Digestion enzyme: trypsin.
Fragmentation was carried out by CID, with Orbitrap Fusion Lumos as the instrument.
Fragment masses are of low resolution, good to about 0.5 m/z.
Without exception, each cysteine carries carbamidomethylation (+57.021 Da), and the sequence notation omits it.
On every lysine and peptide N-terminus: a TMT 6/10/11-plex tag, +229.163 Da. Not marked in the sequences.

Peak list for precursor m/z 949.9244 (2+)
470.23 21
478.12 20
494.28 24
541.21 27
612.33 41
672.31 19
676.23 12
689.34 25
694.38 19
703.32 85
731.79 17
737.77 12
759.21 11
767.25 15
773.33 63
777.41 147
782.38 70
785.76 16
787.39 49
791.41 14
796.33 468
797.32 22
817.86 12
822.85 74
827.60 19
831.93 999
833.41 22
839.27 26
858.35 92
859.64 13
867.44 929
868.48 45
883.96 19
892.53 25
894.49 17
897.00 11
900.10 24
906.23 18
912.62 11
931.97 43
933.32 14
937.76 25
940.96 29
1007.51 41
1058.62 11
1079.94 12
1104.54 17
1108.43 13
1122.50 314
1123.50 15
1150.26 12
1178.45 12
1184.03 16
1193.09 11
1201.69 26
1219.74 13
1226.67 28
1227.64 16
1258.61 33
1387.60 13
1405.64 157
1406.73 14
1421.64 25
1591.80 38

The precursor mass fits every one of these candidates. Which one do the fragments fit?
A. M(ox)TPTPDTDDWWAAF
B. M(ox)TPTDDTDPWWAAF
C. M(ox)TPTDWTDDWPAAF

B
Ion types: b and y; matched: 9 for A, 14 for B and 7 for C.

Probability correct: 0.99
Ion assignments: 494.28 y4 | 773.33 b5-H2O | 777.41 y6 | 892.53 y7 | 940.96 prec-H2O(2+) | 1007.51 b7 | 1122.50 b8 | 1123.50 b8 13C | 1201.69 b9-H2O | 1405.64 b10 | 1406.73 b10 13C | 1421.64 y12 | 1591.80 b11